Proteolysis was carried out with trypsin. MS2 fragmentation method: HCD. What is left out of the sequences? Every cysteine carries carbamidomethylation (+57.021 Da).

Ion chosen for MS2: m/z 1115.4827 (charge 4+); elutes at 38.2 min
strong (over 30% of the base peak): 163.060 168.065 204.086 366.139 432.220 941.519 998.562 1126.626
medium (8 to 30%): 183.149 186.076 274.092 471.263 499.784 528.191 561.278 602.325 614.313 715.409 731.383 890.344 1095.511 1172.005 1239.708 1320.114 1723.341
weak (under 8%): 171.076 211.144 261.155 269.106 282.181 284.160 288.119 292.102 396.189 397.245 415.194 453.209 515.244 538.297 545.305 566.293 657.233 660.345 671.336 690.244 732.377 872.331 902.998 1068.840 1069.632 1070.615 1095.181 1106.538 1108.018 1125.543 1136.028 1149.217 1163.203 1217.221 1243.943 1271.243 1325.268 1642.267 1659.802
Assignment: no confident match